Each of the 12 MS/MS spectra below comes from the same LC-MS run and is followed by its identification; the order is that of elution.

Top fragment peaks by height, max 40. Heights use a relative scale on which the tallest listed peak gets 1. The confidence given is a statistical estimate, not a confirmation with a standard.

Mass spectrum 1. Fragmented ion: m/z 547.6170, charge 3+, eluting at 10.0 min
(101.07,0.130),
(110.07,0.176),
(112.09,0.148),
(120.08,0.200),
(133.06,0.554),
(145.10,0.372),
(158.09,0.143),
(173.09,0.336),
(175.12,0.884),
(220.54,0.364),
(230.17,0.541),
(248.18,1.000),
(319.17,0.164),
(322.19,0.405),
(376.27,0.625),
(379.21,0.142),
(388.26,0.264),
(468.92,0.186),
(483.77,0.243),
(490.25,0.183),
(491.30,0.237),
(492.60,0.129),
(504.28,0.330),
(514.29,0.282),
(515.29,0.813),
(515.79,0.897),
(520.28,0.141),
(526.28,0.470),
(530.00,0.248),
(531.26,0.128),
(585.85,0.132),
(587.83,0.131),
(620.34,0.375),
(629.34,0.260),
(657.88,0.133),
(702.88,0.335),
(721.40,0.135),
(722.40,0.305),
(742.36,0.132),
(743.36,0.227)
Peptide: [+229.1629]-TAFM[+15.9949]STHEDK[+229.1629], 90%
Modified residues: a TMT 6/10/11-plex tag on the N-terminus, oxidation on M4 and a TMT 6/10/11-plex tag on K10
Observed mass: 1639.829 Da
Explained peaks:
(101.07,0.130) = none,
(110.07,0.176) = imm. H,
(112.09,0.148) = none,
(120.08,0.200) = imm. F,
(133.06,0.554) = none,
(145.10,0.372) = none,
(158.09,0.143) = none,
(173.09,0.336) = none,
(175.12,0.884) = none,
(220.54,0.364) = none,
(230.17,0.541) = whole tag,
(248.18,1.000) = none,
(319.17,0.164) = none,
(322.19,0.405) = none,
(376.27,0.625) = y1,
(379.21,0.142) = y4²⁺,
(388.26,0.264) = none,
(468.92,0.186) = none,
(483.77,0.243) = none,
(490.25,0.183) = none,
(491.30,0.237) = y2,
(492.60,0.129) = none,
(504.28,0.330) = none,
(514.29,0.282) = none,
(515.29,0.813) = none,
(515.79,0.897) = none,
(520.28,0.141) = none,
(526.28,0.470) = parent-CH4SO³⁺,
(530.00,0.248) = none,
(531.26,0.128) = none,
(585.85,0.132) = none,
(587.83,0.131) = none,
(620.34,0.375) = y3,
(629.34,0.260) = none,
(657.88,0.133) = none,
(702.88,0.335) = none,
(721.40,0.135) = none,
(722.40,0.305) = none,
(742.36,0.132) = none,
(743.36,0.227) = none

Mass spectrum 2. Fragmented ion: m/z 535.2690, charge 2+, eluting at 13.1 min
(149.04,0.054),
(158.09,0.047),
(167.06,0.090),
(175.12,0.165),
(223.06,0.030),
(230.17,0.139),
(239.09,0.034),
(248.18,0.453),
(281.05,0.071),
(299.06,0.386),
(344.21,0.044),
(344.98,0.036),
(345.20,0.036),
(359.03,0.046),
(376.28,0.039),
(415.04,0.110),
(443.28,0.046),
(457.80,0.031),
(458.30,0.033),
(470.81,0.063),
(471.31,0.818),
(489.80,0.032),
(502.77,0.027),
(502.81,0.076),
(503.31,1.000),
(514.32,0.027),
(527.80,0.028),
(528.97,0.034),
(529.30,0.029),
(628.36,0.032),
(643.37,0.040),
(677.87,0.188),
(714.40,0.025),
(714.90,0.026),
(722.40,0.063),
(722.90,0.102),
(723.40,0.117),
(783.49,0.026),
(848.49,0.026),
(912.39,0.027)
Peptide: [+229.1629]-DYMAQGR, 90%
Modified residues: a TMT 6/10/11-plex tag on the N-terminus
Observed mass: 1068.523 Da
Explained peaks:
(149.04,0.054) = none,
(158.09,0.047) = y1-NH3,
(167.06,0.090) = none,
(175.12,0.165) = y1,
(223.06,0.030) = none,
(230.17,0.139) = whole tag,
(239.09,0.034) = none,
(248.18,0.453) = none,
(281.05,0.071) = none,
(299.06,0.386) = none,
(344.21,0.044) = none,
(344.98,0.036) = none,
(345.20,0.036) = b1,
(359.03,0.046) = none,
(376.28,0.039) = none,
(415.04,0.110) = none,
(443.28,0.046) = none,
(457.80,0.031) = none,
(458.30,0.033) = none,
(470.81,0.063) = none,
(471.31,0.818) = none,
(489.80,0.032) = none,
(502.77,0.027) = none,
(502.81,0.076) = none,
(503.31,1.000) = none,
(514.32,0.027) = none,
(527.80,0.028) = none,
(528.97,0.034) = none,
(529.30,0.029) = none,
(628.36,0.032) = none,
(643.37,0.040) = none,
(677.87,0.188) = none,
(714.40,0.025) = none,
(714.90,0.026) = none,
(722.40,0.063) = none,
(722.90,0.102) = none,
(723.40,0.117) = none,
(783.49,0.026) = none,
(848.49,0.026) = none,
(912.39,0.027) = none

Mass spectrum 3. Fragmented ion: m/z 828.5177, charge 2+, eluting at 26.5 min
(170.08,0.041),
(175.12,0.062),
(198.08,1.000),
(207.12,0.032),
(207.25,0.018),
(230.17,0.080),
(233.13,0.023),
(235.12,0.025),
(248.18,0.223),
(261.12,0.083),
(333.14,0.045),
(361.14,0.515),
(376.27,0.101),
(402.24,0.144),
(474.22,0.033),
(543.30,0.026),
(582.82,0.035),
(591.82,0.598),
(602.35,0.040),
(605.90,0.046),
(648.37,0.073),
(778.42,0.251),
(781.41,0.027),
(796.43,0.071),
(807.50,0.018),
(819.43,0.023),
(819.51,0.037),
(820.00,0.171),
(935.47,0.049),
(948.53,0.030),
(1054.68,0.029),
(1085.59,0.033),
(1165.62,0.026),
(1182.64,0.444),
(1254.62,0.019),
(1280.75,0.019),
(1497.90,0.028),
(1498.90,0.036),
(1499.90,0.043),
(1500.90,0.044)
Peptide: [+229.1629]-SERPGVIQAIK[+229.1629], 90%
Modified residues: a TMT 6/10/11-plex tag on the N-terminus and a TMT 6/10/11-plex tag on K11
Observed mass: 1655.021 Da
Explained peaks:
(170.08,0.041) = none,
(175.12,0.062) = none,
(198.08,1.000) = none,
(207.12,0.032) = none,
(207.25,0.018) = none,
(230.17,0.080) = whole tag,
(233.13,0.023) = none,
(235.12,0.025) = none,
(248.18,0.223) = none,
(261.12,0.083) = none,
(333.14,0.045) = none,
(361.14,0.515) = none,
(376.27,0.101) = y1,
(402.24,0.144) = none,
(474.22,0.033) = none,
(543.30,0.026) = none,
(582.82,0.035) = none,
(591.82,0.598) = none,
(602.35,0.040) = b3,
(605.90,0.046) = y9²⁺,
(648.37,0.073) = none,
(778.42,0.251) = none,
(781.41,0.027) = none,
(796.43,0.071) = none,
(807.50,0.018) = none,
(819.43,0.023) = none,
(819.51,0.037) = parent-H2O²⁺,
(820.00,0.171) = parent-NH3²⁺,
(935.47,0.049) = none,
(948.53,0.030) = none,
(1054.68,0.029) = y8,
(1085.59,0.033) = none,
(1165.62,0.026) = none,
(1182.64,0.444) = none,
(1254.62,0.019) = none,
(1280.75,0.019) = b10,
(1497.90,0.028) = none,
(1498.90,0.036) = none,
(1499.90,0.043) = none,
(1500.90,0.044) = none

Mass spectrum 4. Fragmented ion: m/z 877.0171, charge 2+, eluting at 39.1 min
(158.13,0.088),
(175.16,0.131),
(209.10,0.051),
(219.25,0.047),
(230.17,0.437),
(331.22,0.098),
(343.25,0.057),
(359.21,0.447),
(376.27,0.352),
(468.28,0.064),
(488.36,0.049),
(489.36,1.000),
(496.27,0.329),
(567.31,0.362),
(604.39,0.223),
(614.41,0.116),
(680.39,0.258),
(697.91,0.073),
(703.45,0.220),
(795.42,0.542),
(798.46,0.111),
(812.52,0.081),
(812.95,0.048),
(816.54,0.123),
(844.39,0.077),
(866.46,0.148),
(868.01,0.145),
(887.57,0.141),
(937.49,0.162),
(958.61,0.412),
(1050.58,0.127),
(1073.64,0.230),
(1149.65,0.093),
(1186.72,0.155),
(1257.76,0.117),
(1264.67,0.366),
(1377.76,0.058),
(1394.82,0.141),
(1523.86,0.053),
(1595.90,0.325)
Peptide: [+229.1629]-EHAIDAAIVDLK[+229.1629], 99%
Modified residues: a TMT 6/10/11-plex tag on the N-terminus and a TMT 6/10/11-plex tag on K12
Observed mass: 1752.020 Da
Explained peaks:
(158.13,0.088) = none,
(175.16,0.131) = none,
(209.10,0.051) = internal-HA,
(219.25,0.047) = none,
(230.17,0.437) = whole tag,
(331.22,0.098) = a1,
(343.25,0.057) = none,
(359.21,0.447) = b1,
(376.27,0.352) = y1,
(468.28,0.064) = a2,
(488.36,0.049) = none,
(489.36,1.000) = y2,
(496.27,0.329) = b2,
(567.31,0.362) = b3,
(604.39,0.223) = y3,
(614.41,0.116) = none,
(680.39,0.258) = b4,
(697.91,0.073) = y11²⁺,
(703.45,0.220) = y4,
(795.42,0.542) = b5,
(798.46,0.111) = none,
(812.52,0.081) = none,
(812.95,0.048) = none,
(816.54,0.123) = y5,
(844.39,0.077) = none,
(866.46,0.148) = b6,
(868.01,0.145) = parent-H2O²⁺,
(887.57,0.141) = y6,
(937.49,0.162) = b7,
(958.61,0.412) = y7,
(1050.58,0.127) = b8,
(1073.64,0.230) = y8,
(1149.65,0.093) = b9,
(1186.72,0.155) = y9,
(1257.76,0.117) = y10,
(1264.67,0.366) = b10,
(1377.76,0.058) = b11,
(1394.82,0.141) = y11,
(1523.86,0.053) = none,
(1595.90,0.325) = none

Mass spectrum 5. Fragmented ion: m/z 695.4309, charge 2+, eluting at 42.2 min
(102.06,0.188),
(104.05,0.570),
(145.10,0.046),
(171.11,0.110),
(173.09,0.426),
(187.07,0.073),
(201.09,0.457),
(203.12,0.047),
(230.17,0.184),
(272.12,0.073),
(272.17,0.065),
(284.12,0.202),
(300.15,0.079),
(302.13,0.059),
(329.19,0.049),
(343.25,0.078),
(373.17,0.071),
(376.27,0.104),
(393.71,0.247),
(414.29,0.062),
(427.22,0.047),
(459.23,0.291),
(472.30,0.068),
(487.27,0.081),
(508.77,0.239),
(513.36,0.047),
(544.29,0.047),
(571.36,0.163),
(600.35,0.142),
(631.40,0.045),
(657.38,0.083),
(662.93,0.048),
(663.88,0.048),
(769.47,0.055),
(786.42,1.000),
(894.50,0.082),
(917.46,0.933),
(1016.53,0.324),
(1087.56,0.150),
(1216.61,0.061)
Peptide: [+229.1629]-LAVMQIEK[+229.1629], 90%
Modified residues: a TMT 6/10/11-plex tag on the N-terminus and a TMT 6/10/11-plex tag on K8
Observed mass: 1388.847 Da
Explained peaks:
(102.06,0.188) = imm. E,
(104.05,0.570) = imm. M,
(145.10,0.046) = none,
(171.11,0.110) = none,
(173.09,0.426) = none,
(187.07,0.073) = none,
(201.09,0.457) = none,
(203.12,0.047) = none,
(230.17,0.184) = whole tag,
(272.12,0.073) = none,
(272.17,0.065) = none,
(284.12,0.202) = none,
(300.15,0.079) = none,
(302.13,0.059) = none,
(329.19,0.049) = none,
(343.25,0.078) = b1,
(373.17,0.071) = none,
(376.27,0.104) = y1,
(393.71,0.247) = none,
(414.29,0.062) = b2,
(427.22,0.047) = none,
(459.23,0.291) = none,
(472.30,0.068) = none,
(487.27,0.081) = none,
(508.77,0.239) = none,
(513.36,0.047) = b3,
(544.29,0.047) = none,
(571.36,0.163) = none,
(600.35,0.142) = none,
(631.40,0.045) = none,
(657.38,0.083) = none,
(662.93,0.048) = none,
(663.88,0.048) = none,
(769.47,0.055) = none,
(786.42,1.000) = none,
(894.50,0.082) = none,
(917.46,0.933) = none,
(1016.53,0.324) = none,
(1087.56,0.150) = none,
(1216.61,0.061) = none

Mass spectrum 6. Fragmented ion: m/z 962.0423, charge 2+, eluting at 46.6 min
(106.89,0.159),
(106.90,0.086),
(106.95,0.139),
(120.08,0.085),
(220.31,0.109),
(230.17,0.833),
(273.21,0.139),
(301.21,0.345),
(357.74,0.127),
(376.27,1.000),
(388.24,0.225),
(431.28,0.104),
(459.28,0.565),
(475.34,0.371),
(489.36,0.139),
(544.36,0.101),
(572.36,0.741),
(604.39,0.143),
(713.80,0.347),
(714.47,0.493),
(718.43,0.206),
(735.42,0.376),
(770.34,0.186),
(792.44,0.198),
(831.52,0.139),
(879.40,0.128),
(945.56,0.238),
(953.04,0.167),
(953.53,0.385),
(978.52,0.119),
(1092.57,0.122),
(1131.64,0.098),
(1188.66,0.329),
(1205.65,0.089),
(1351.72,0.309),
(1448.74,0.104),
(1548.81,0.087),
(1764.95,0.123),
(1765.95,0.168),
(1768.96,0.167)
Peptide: [+229.1629]-ASAIYGWNLNEVK[+229.1629], 99%
Modified residues: a TMT 6/10/11-plex tag on the N-terminus and a TMT 6/10/11-plex tag on K13
Observed mass: 1922.070 Da
Explained peaks:
(106.89,0.159) = none,
(106.90,0.086) = none,
(106.95,0.139) = none,
(120.08,0.085) = none,
(220.31,0.109) = none,
(230.17,0.833) = whole tag,
(273.21,0.139) = a1,
(301.21,0.345) = b1,
(357.74,0.127) = none,
(376.27,1.000) = y1,
(388.24,0.225) = b2,
(431.28,0.104) = a3,
(459.28,0.565) = b3,
(475.34,0.371) = y2,
(489.36,0.139) = none,
(544.36,0.101) = a4,
(572.36,0.741) = b4,
(604.39,0.143) = y3,
(713.80,0.347) = none,
(714.47,0.493) = none,
(718.43,0.206) = y4,
(735.42,0.376) = b5,
(770.34,0.186) = none,
(792.44,0.198) = b6,
(831.52,0.139) = y5,
(879.40,0.128) = none,
(945.56,0.238) = y6,
(953.04,0.167) = parent-H2O²⁺,
(953.53,0.385) = parent-NH3²⁺,
(978.52,0.119) = b7,
(1092.57,0.122) = b8,
(1131.64,0.098) = y7,
(1188.66,0.329) = y8,
(1205.65,0.089) = b9,
(1351.72,0.309) = y9,
(1448.74,0.104) = b11,
(1548.81,0.087) = none,
(1764.95,0.123) = none,
(1765.95,0.168) = none,
(1768.96,0.167) = none

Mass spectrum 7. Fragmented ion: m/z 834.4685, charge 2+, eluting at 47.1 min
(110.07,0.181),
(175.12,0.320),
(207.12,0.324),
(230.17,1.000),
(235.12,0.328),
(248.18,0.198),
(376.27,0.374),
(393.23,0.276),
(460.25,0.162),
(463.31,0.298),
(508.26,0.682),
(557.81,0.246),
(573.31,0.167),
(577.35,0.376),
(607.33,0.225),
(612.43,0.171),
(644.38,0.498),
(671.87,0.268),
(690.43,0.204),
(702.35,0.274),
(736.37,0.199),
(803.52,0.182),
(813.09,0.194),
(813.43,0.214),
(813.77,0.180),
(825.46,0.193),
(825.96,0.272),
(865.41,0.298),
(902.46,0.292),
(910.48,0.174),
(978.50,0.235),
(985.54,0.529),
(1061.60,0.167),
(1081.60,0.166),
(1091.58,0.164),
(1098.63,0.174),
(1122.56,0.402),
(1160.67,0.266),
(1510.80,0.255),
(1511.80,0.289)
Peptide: [+229.1629]-YDVEELLNSK[+229.1629], 99%
Modified residues: a TMT 6/10/11-plex tag on the N-terminus and a TMT 6/10/11-plex tag on K10
Observed mass: 1666.922 Da
Explained peaks:
(110.07,0.181) = none,
(175.12,0.320) = none,
(207.12,0.324) = none,
(230.17,1.000) = whole tag,
(235.12,0.328) = none,
(248.18,0.198) = none,
(376.27,0.374) = y1,
(393.23,0.276) = b1,
(460.25,0.162) = none,
(463.31,0.298) = y2,
(508.26,0.682) = b2,
(557.81,0.246) = none,
(573.31,0.167) = none,
(577.35,0.376) = y3,
(607.33,0.225) = b3,
(612.43,0.171) = none,
(644.38,0.498) = none,
(671.87,0.268) = none,
(690.43,0.204) = y4,
(702.35,0.274) = none,
(736.37,0.199) = b4,
(803.52,0.182) = y5,
(813.09,0.194) = none,
(813.43,0.214) = none,
(813.77,0.180) = none,
(825.46,0.193) = parent-H2O²⁺,
(825.96,0.272) = parent-NH3²⁺,
(865.41,0.298) = b5,
(902.46,0.292) = none,
(910.48,0.174) = none,
(978.50,0.235) = b6,
(985.54,0.529) = none,
(1061.60,0.167) = y7,
(1081.60,0.166) = none,
(1091.58,0.164) = b7,
(1098.63,0.174) = none,
(1122.56,0.402) = none,
(1160.67,0.266) = y8,
(1510.80,0.255) = none,
(1511.80,0.289) = none
Likely also present: [+229.1629]-IAETPC[+57.0215]GM[+15.9949]LNAIGLQNIGVER (3+), giving 175.12 = y1, 460.25 = y4, 644.38 = b4, 985.54 = y9, 1098.63 = y10

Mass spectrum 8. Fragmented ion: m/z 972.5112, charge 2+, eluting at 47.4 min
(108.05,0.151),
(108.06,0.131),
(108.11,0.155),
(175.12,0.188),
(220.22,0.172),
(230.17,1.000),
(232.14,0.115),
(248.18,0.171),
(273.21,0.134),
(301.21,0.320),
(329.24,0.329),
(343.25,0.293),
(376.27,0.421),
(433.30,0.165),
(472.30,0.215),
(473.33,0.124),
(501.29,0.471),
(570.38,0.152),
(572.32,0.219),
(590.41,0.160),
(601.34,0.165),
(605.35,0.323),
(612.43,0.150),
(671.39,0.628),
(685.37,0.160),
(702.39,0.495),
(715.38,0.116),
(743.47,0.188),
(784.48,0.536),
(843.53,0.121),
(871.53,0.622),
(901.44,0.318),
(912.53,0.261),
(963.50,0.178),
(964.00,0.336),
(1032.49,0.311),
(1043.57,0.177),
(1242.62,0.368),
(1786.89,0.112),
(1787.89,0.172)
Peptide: [+229.1629]-LEENGEMPLPPYLGR, 99%
Modified residues: a TMT 6/10/11-plex tag on the N-terminus
Observed mass: 1943.008 Da
Explained peaks:
(108.05,0.151) = none,
(108.06,0.131) = none,
(108.11,0.155) = none,
(175.12,0.188) = y1,
(220.22,0.172) = none,
(230.17,1.000) = whole tag,
(232.14,0.115) = y2,
(248.18,0.171) = none,
(273.21,0.134) = none,
(301.21,0.320) = none,
(329.24,0.329) = none,
(343.25,0.293) = b1,
(376.27,0.421) = none,
(433.30,0.165) = none,
(472.30,0.215) = b2,
(473.33,0.124) = none,
(501.29,0.471) = none,
(570.38,0.152) = none,
(572.32,0.219) = none,
(590.41,0.160) = none,
(601.34,0.165) = b3,
(605.35,0.323) = y5,
(612.43,0.150) = none,
(671.39,0.628) = none,
(685.37,0.160) = y6-NH3,
(702.39,0.495) = y6,
(715.38,0.116) = b4,
(743.47,0.188) = none,
(784.48,0.536) = none,
(843.53,0.121) = none,
(871.53,0.622) = none,
(901.44,0.318) = b6,
(912.53,0.261) = y8,
(963.50,0.178) = parent-H2O²⁺,
(964.00,0.336) = parent-NH3²⁺,
(1032.49,0.311) = b7,
(1043.57,0.177) = y9,
(1242.62,0.368) = b9,
(1786.89,0.112) = none,
(1787.89,0.172) = none

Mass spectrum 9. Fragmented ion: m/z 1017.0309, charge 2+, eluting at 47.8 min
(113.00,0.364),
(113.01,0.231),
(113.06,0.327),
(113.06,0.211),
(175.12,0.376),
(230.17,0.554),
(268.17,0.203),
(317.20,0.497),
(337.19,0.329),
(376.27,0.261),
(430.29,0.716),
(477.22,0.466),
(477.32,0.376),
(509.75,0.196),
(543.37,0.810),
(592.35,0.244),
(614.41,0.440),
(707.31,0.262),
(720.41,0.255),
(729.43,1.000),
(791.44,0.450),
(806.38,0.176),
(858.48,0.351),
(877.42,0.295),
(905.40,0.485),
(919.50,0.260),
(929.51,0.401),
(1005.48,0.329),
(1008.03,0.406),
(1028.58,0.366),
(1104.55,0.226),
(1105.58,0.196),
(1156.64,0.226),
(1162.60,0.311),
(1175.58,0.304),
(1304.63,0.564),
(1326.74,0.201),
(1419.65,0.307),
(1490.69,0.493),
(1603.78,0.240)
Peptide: [+229.1629]-SLLADEAVQAVTEAC[+57.0215]AR, 99%
Modified residues: a TMT 6/10/11-plex tag on the N-terminus and carbamidomethylation on C15
Observed mass: 2032.047 Da
Explained peaks:
(113.00,0.364) = none,
(113.01,0.231) = none,
(113.06,0.327) = none,
(113.06,0.211) = none,
(175.12,0.376) = y1,
(230.17,0.554) = whole tag,
(268.17,0.203) = none,
(317.20,0.497) = b1,
(337.19,0.329) = none,
(376.27,0.261) = none,
(430.29,0.716) = b2,
(477.22,0.466) = y4,
(477.32,0.376) = none,
(509.75,0.196) = none,
(543.37,0.810) = b3,
(592.35,0.244) = none,
(614.41,0.440) = b4,
(707.31,0.262) = y6,
(720.41,0.255) = none,
(729.43,1.000) = b5,
(791.44,0.450) = none,
(806.38,0.176) = y7,
(858.48,0.351) = b6,
(877.42,0.295) = y8,
(905.40,0.485) = none,
(919.50,0.260) = none,
(929.51,0.401) = b7,
(1005.48,0.329) = y9,
(1008.03,0.406) = parent-H2O²⁺,
(1028.58,0.366) = b8,
(1104.55,0.226) = y10,
(1105.58,0.196) = none,
(1156.64,0.226) = b9,
(1162.60,0.311) = none,
(1175.58,0.304) = y11,
(1304.63,0.564) = y12,
(1326.74,0.201) = b11,
(1419.65,0.307) = y13,
(1490.69,0.493) = y14,
(1603.78,0.240) = y15
Likely also present: [+229.1629]-SSGGEEELPIGSVVM[+15.9949]ATGWQAQDTK[+229.1629] (3+), giving 376.27 = y1, 477.32 = y2, 592.35 = y3, 720.41 = y4, 791.44 = y5, 905.40 = b7, 919.50 = y6, 1105.58 = y7, 1162.60 = y8

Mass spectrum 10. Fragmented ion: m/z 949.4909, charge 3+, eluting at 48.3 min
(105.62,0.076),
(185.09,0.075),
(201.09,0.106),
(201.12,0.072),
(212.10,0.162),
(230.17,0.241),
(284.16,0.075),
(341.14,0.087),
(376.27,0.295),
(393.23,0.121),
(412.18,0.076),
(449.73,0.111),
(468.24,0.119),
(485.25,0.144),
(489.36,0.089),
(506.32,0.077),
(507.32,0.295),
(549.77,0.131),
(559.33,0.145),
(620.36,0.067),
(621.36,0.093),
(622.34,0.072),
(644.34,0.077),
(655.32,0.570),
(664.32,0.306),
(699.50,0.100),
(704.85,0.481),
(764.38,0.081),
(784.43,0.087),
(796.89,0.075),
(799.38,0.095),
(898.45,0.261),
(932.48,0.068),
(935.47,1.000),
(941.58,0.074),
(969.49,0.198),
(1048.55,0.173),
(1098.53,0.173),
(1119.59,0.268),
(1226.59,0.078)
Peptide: [+229.1629]-YSGDFVAEQTVTTVALPSEDMK[+229.1629], 99%
Modified residues: a TMT 6/10/11-plex tag on the N-terminus and a TMT 6/10/11-plex tag on K22
Observed mass: 2845.451 Da
Explained peaks:
(105.62,0.076) = none,
(185.09,0.075) = internal-PS,
(201.09,0.106) = internal-AE,
(201.12,0.072) = internal-TV,
(212.10,0.162) = none,
(230.17,0.241) = whole tag,
(284.16,0.075) = none,
(341.14,0.087) = none,
(376.27,0.295) = y1,
(393.23,0.121) = b1,
(412.18,0.076) = none,
(449.73,0.111) = none,
(468.24,0.119) = y6²⁺,
(485.25,0.144) = none,
(489.36,0.089) = none,
(506.32,0.077) = none,
(507.32,0.295) = y2,
(549.77,0.131) = none,
(559.33,0.145) = none,
(620.36,0.067) = none,
(621.36,0.093) = none,
(622.34,0.072) = y3,
(644.34,0.077) = none,
(655.32,0.570) = none,
(664.32,0.306) = none,
(699.50,0.100) = none,
(704.85,0.481) = none,
(764.38,0.081) = none,
(784.43,0.087) = none,
(796.89,0.075) = none,
(799.38,0.095) = b5,
(898.45,0.261) = b6,
(932.48,0.068) = none,
(935.47,1.000) = y6,
(941.58,0.074) = none,
(969.49,0.198) = b7,
(1048.55,0.173) = y7,
(1098.53,0.173) = b8,
(1119.59,0.268) = y8,
(1226.59,0.078) = b9

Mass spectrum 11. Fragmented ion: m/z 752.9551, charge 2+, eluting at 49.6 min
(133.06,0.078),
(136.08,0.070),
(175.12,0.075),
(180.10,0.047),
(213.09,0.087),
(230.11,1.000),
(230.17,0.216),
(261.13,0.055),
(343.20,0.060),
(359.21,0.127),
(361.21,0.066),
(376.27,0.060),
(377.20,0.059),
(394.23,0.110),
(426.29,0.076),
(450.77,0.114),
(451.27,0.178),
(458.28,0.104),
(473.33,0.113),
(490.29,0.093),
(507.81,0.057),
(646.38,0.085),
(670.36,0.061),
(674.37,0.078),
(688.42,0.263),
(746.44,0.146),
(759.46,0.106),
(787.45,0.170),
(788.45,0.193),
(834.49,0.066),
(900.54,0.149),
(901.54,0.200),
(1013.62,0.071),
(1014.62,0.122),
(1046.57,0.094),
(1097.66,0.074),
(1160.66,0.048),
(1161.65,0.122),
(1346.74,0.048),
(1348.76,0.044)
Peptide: [+229.1629]-MLTALPLC[+57.0215]K[+229.1629], 90%
Modified residues: a TMT 6/10/11-plex tag on the N-terminus, carbamidomethylation on C8 and a TMT 6/10/11-plex tag on K9
Observed mass: 1503.896 Da
Explained peaks:
(133.06,0.078) = none,
(136.08,0.070) = none,
(175.12,0.075) = none,
(180.10,0.047) = none,
(213.09,0.087) = none,
(230.11,1.000) = none,
(230.17,0.216) = whole tag,
(261.13,0.055) = none,
(343.20,0.060) = none,
(359.21,0.127) = none,
(361.21,0.066) = b1,
(376.27,0.060) = y1,
(377.20,0.059) = none,
(394.23,0.110) = none,
(426.29,0.076) = none,
(450.77,0.114) = none,
(451.27,0.178) = none,
(458.28,0.104) = none,
(473.33,0.113) = none,
(490.29,0.093) = none,
(507.81,0.057) = none,
(646.38,0.085) = b4,
(670.36,0.061) = none,
(674.37,0.078) = none,
(688.42,0.263) = none,
(746.44,0.146) = y4,
(759.46,0.106) = b5,
(787.45,0.170) = none,
(788.45,0.193) = none,
(834.49,0.066) = none,
(900.54,0.149) = none,
(901.54,0.200) = none,
(1013.62,0.071) = none,
(1014.62,0.122) = none,
(1046.57,0.094) = none,
(1097.66,0.074) = none,
(1160.66,0.048) = none,
(1161.65,0.122) = none,
(1346.74,0.048) = none,
(1348.76,0.044) = none

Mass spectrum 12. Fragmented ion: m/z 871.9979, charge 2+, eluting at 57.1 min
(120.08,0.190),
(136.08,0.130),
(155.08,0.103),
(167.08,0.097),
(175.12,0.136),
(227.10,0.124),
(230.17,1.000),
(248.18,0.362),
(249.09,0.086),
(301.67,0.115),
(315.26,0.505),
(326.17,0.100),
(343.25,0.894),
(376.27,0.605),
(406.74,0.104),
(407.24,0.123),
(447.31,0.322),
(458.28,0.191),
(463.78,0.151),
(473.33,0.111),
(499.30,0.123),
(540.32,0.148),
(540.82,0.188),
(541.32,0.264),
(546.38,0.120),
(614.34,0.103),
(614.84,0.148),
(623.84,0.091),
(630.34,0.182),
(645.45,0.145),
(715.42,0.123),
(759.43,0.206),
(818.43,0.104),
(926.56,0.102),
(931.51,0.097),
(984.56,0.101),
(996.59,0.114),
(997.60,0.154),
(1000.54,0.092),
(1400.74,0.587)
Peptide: [+229.1629]-IPGFDALLLGPGMGR, 90%
Modified residues: a TMT 6/10/11-plex tag on the N-terminus
Observed mass: 1741.981 Da
Explained peaks:
(120.08,0.190) = imm. F,
(136.08,0.130) = none,
(155.08,0.103) = none,
(167.08,0.097) = none,
(175.12,0.136) = y1,
(227.10,0.124) = none,
(230.17,1.000) = whole tag,
(248.18,0.362) = none,
(249.09,0.086) = none,
(301.67,0.115) = none,
(315.26,0.505) = a1,
(326.17,0.100) = none,
(343.25,0.894) = b1,
(376.27,0.605) = none,
(406.74,0.104) = none,
(407.24,0.123) = none,
(447.31,0.322) = none,
(458.28,0.191) = none,
(463.78,0.151) = none,
(473.33,0.111) = none,
(499.30,0.123) = none,
(540.32,0.148) = none,
(540.82,0.188) = none,
(541.32,0.264) = none,
(546.38,0.120) = none,
(614.34,0.103) = none,
(614.84,0.148) = y12-H2O²⁺,
(623.84,0.091) = y12²⁺,
(630.34,0.182) = none,
(645.45,0.145) = none,
(715.42,0.123) = none,
(759.43,0.206) = b5,
(818.43,0.104) = none,
(926.56,0.102) = none,
(931.51,0.097) = none,
(984.56,0.101) = y10,
(996.59,0.114) = none,
(997.60,0.154) = none,
(1000.54,0.092) = none,
(1400.74,0.587) = y14

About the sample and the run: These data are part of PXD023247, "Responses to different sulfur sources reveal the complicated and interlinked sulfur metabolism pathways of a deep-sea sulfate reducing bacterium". Organism: Oceanidesulfovibrio marinus. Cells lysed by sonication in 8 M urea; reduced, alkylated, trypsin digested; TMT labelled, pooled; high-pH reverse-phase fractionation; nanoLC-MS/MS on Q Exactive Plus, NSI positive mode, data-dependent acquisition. Sample details: run type: fraction series; strain: CS1; material: cells. The digestion used trypsin. The fragmentation method was HCD, and the measurements were made on Q Exactive Plus.